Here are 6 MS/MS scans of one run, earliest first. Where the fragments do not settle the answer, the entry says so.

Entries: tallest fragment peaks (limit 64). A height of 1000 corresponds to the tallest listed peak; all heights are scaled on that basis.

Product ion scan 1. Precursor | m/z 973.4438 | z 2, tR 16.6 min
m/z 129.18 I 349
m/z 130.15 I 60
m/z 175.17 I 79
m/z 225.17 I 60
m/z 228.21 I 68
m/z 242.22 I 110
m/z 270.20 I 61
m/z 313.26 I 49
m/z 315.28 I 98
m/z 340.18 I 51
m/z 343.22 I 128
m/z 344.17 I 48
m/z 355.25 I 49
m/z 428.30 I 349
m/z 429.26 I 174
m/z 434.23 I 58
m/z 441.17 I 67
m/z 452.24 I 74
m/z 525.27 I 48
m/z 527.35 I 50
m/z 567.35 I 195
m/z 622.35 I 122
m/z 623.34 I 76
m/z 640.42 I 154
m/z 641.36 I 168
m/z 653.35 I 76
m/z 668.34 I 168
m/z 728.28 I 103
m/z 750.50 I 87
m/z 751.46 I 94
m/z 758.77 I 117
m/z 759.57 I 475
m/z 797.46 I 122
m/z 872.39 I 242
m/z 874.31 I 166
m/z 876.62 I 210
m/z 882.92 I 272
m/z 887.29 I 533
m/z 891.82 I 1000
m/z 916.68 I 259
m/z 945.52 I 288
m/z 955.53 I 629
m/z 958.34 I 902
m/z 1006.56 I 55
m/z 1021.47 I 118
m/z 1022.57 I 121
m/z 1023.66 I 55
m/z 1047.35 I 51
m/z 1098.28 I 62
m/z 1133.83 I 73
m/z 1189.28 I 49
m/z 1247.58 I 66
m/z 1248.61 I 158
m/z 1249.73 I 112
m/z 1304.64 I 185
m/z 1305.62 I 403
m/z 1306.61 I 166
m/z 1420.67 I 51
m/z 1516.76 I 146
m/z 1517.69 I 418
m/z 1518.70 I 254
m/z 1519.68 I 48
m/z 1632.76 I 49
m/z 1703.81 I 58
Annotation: [(175.17, "y1 +R"), (751.46, "y7"), (1021.47, "y10 +AQA"), (1247.58, "y12 +PE"), (1304.64, "y13 +G"), (1516.76, "y15 +PD"), (758.77, "y15++"), (242.22, "b2 +IK"), (313.26, "b3 +A"), (428.30, "b4 +D"), (525.27, "b5 +P"), (640.42, "b6 +D"), (343.22, "y3-H2O"), (225.17, "b2-NH3"), (1305.62, "b13-NH3"), (622.35, "y6 or b6-H2O"), (1306.61, "b13-NH3 M+1")]
Peptide call: IKADPDGPEAQAEACSGER selected as M+2 (confidence 0.55) / IKADPDGPEAQ[Deamidated]AEACSGER selected as M+1 (confidence 0.40)

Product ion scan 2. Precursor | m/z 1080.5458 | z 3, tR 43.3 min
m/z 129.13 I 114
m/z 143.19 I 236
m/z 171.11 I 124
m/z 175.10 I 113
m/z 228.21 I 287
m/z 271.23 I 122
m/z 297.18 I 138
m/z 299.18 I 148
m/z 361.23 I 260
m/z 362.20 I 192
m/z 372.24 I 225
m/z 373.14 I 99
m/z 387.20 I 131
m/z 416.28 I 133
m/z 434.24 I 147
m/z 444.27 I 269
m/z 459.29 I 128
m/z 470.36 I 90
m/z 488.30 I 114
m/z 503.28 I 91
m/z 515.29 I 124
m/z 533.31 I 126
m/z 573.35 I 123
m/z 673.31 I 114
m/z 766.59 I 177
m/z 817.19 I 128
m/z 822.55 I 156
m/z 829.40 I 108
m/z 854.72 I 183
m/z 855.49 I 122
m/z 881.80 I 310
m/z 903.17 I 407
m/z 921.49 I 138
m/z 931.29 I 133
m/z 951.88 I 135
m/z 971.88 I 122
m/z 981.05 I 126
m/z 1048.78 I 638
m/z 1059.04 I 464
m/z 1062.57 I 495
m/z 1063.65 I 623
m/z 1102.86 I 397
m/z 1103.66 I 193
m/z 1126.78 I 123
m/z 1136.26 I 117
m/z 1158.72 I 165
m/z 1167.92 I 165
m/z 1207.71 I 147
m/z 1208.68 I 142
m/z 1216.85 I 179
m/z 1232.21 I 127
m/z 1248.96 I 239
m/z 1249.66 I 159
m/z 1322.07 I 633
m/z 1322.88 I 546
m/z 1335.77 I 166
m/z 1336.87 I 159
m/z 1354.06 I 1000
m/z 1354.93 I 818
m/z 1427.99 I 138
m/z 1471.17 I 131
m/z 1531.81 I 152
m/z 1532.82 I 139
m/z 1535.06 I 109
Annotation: [(372.24, "y3 +PQK"), (459.29, "y4 +S"), (573.35, "y5 +N"), (829.40, "y7 +QQ"), (1207.71, "y10 +YSQ"), (1335.77, "y11 +Q"), (1531.81, "y13 +PV"), (766.59, "y13++"), (817.19, "y14++ +T"), (1102.86, "y19++"), (1248.96, "y21++ +YE"), (1354.06, "y23++ +PL"), (1471.17, "y25++ +SF"), (981.05, "y25+++"), (1535.06, "y27++ +GA"), (171.11, "b2 +AV"), (228.21, "b3 +G"), (299.18, "b4 +A"), (533.31, "b6 +SF"), (854.72, "b16++"), (129.13, "y1-H2O"), (515.29, "b6-H2O"), (143.19, "a2"), (271.23, "a4"), (903.17, "b17++ or y23+++"), (1208.68, "y10 M+1"), (1336.87, "y11 M+1"), (1532.82, "y13 M+1")]
Peptide call: AVGASFPLYEPAKM[Oxidation]KTPVQYSQQQNSPQK selected as M+1 (confidence 0.80) / AVGASFPLYEPAKM[Oxidation]KTPVQ[Deamidated]YSQQQNSPQK (confidence 0.05) / AVGASFPLYEPAKM[Oxidation]KTPVQYSQ[Deamidated]QQNSPQK (confidence 0.05)

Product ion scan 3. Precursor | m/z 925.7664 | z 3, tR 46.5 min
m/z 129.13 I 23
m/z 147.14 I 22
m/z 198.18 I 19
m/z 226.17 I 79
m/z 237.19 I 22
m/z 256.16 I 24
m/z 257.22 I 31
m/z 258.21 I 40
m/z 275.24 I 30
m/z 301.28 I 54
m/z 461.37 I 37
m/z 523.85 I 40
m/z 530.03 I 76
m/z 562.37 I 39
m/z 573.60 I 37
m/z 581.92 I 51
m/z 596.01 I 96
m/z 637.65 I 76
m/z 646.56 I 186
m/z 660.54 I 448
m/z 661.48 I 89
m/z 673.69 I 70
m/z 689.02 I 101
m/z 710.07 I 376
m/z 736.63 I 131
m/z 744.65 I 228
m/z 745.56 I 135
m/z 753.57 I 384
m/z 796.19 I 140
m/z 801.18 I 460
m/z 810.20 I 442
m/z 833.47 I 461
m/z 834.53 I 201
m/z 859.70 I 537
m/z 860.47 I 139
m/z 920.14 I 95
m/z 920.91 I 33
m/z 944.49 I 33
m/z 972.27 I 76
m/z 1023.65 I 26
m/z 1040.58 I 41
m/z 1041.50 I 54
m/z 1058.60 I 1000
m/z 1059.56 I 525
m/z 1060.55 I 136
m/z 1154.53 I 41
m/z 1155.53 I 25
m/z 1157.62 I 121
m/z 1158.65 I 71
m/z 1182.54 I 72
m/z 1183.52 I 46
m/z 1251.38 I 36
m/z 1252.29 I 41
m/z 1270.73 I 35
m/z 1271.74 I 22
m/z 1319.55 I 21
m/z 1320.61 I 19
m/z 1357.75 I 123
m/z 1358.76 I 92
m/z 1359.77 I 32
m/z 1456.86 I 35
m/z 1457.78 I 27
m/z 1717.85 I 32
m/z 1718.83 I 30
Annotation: [(147.14, "y1 +K"), (275.24, "y2 +Q"), (461.37, "y4 +GE"), (562.37, "y5 +T"), (833.47, "y8 +PSS"), (1058.60, "y10 +PQ"), (530.03, "y10++"), (1157.62, "y11 +V"), (1270.73, "y12 +L"), (1357.75, "y13 +S"), (1456.86, "y14 +V"), (1182.54, "b7"), (1319.55, "b8 +H"), (660.54, "b8++"), (753.57, "b10++ +VS"), (810.20, "b11++ +L"), (1717.85, "b12 +V"), (859.70, "b12++"), (972.27, "b14++ +PQ"), (1251.38, "b20++"), (257.22, "y2-H2O"), (944.49, "y9-NH3"), (1040.58, "y10-H2O"), (744.65, "b10-H2O++"), (801.18, "b11-H2O++"), (1154.53, "a7"), (710.07, "b9++ or b16+++"), (920.14, "p-H2O+++"), (834.53, "y8 M+1"), (1059.56, "y10 M+1"), (1158.65, "y11 M+1"), (1183.52, "b7 M+1"), (1271.74, "y12 M+1"), (1320.61, "b8 M+1"), (1358.76, "y13 M+1"), (1457.78, "y14 M+1"), (1718.83, "b12 M+1")]
Peptide call: RENFC[Glutathione]NIHVSLVPQPSSTGEQK (confidence 0.80) / other (confidence 0.20)

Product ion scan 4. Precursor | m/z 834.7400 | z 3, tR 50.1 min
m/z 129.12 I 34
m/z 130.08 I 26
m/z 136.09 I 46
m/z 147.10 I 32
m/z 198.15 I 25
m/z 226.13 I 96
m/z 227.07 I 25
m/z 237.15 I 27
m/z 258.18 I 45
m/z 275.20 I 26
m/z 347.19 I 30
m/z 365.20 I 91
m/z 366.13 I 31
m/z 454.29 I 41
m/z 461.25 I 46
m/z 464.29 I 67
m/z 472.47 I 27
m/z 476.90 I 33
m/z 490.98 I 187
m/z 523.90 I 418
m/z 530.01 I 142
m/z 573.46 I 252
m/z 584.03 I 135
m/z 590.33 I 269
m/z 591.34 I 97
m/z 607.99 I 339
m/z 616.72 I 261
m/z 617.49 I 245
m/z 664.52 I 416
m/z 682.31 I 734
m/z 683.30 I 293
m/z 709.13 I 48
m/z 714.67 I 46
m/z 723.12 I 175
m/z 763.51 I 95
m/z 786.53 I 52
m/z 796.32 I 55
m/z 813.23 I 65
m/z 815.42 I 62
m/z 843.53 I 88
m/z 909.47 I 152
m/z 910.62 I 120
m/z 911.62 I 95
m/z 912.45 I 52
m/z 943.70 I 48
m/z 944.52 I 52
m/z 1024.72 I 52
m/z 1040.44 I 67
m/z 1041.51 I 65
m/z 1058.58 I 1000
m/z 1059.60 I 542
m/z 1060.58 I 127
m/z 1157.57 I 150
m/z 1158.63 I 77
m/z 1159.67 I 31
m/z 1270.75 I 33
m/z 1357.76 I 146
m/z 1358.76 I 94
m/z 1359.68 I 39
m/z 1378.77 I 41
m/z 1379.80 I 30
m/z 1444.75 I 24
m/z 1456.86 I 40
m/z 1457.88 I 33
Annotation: [(147.10, "y1 +K"), (275.20, "y2 +Q"), (461.25, "y4 +GE"), (1058.58, "y10"), (530.01, "y10++"), (1157.57, "y11 +V"), (1270.75, "y12 +L"), (1357.76, "y13 +S"), (1456.86, "y14 +V"), (607.99, "y17+++ +NIH"), (682.31, "b5"), (796.32, "b6 +N"), (909.47, "b7 +I"), (523.90, "b8++ +H"), (573.46, "b9++ +V"), (616.72, "b10++ +S"), (1444.75, "b12 +LV"), (723.12, "b12++"), (815.42, "y8-H2O"), (944.52, "y9-NH3"), (664.52, "b11-H2O++"), (683.30, "b5 M+1"), (1059.60, "y10 M+1"), (1158.63, "y11 M+1"), (1358.76, "y13 M+1"), (1457.88, "y14 M+1")]
Peptide call: RENFC[Dioxidation]NIHVSLVPQPSSTGEQK (confidence 0.80) / other (confidence 0.20)

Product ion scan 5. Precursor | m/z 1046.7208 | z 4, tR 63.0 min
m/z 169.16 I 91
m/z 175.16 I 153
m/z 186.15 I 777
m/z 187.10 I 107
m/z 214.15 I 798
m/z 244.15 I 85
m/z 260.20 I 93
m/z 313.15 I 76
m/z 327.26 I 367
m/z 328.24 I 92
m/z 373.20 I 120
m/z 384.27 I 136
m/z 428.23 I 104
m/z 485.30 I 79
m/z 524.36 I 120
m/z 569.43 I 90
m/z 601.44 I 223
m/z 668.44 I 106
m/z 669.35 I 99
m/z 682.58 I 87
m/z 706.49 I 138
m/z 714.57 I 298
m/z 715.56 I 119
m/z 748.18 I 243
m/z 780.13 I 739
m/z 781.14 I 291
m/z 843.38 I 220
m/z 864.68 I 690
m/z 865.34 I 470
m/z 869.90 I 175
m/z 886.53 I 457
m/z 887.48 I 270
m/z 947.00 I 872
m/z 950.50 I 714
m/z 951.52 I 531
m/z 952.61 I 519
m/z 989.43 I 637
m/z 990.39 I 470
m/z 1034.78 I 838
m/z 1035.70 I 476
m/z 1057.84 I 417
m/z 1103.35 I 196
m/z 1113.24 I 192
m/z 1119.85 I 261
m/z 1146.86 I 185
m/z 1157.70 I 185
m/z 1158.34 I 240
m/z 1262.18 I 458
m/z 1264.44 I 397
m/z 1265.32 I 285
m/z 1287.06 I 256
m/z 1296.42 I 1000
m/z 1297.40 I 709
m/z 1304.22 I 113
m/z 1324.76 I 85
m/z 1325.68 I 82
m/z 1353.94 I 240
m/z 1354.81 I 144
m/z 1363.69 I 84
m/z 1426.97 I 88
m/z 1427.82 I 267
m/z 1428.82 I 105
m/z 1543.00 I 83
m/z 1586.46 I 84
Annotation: [(175.16, "y1 +R"), (668.44, "y6"), (950.50, "y9 +PGQ"), (601.44, "y11++ +HN"), (780.13, "y14++ +MPE"), (1034.78, "y19++"), (1103.35, "y20++ +H"), (1146.86, "y21++ +S"), (1296.42, "y24++ +PTT"), (864.68, "y24+++"), (1353.94, "y25++ +D"), (1057.84, "y29+++"), (214.15, "b2 +NV"), (327.26, "b3 +L"), (384.27, "b4 +G"), (947.00, "b17++"), (569.43, "b5-NH3"), (186.15, "a2"), (714.57, "y13++ or b6"), (1427.82, "b26++ or y13"), (951.52, "y9 M+1")]
Peptide call: NVLGW[Oxidation]QDANSTEFDPTTSHPVVVDMPEHNPGQM[Oxidation]GGTMR (confidence 0.20) / NVLGW[Oxidation]QDANSTEFDPTTSHPVVVDMPEHNPGQMGGTM[Oxidation]R (confidence 0.10) / other (confidence 0.70)

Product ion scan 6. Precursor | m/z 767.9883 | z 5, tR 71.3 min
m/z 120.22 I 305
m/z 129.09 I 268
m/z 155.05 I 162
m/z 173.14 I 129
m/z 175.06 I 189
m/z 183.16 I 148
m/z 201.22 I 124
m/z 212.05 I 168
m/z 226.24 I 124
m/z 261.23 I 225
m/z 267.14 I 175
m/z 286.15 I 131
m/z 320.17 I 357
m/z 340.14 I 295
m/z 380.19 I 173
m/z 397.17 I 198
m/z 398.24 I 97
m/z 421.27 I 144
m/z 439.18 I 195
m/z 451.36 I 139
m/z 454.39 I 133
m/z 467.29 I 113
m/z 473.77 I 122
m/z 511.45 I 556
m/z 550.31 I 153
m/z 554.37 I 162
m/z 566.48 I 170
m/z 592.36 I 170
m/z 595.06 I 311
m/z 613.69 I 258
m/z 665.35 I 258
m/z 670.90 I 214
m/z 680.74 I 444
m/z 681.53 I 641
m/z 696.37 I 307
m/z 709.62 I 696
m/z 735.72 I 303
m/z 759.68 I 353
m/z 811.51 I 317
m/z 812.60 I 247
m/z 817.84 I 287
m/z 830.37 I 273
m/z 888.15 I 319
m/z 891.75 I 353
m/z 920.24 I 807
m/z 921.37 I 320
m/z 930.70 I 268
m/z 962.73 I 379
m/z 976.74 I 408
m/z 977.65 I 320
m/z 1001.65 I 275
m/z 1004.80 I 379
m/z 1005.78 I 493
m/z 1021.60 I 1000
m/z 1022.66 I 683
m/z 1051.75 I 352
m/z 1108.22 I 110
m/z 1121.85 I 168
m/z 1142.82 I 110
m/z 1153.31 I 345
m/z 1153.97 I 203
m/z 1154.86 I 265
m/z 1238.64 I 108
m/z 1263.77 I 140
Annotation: [(261.23, "y2 +NK"), (511.45, "y4 +HL"), (696.37, "y6 +AN"), (811.51, "y7 +D"), (1021.60, "y9 +PI"), (1263.77, "y12 +GGQ"), (709.62, "y14++ +GP"), (173.14, "b2 +GD"), (320.17, "b3 +F"), (467.29, "b4 +F"), (473.77, "b8++"), (1153.31, "b22++"), (129.09, "y1-H2O"), (155.05, "b2-H2O"), (439.18, "a4"), (1154.86, "b34+++ or y24-H2O++"), (120.22, "F immonium")]
Peptide call: GDFFPPERPQQLPHGLGGIGM[Oxidation]GLGPGGQPIDANHLNK selected as M+1 (confidence 0.80) / other (confidence 0.20)

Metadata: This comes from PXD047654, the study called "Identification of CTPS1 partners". The material is from Homo sapiens. The study asks which proteins associate with the CTP synthetase CTPS1. GFP-tagged CTPS1 or GFP alone was stably expressed in CTPS1-knockout HEK293T cells and pulled down with anti-GFP beads for interactor identification by LC-MS/MS, with four independent samples per bait. GFP-Trap agarose pull-down from NP-40 lysates, on-bead trypsin/LysC digestion, C18 StageTip desalting; nanoLC C18 (50 cm) 100 min gradient, Orbitrap Fusion, HCD with ion trap MS2, Sequest HT search. Sample conditions: strain: HEK293T; material: cells; extract: GFP-Trap immunoprecipitate, on-bead tryptic digest. The digest was prepared with trypsin. Precursors were fragmented using HCD; instrument: Orbitrap Fusion. MS2 resolution: low (0.5 m/z tolerance).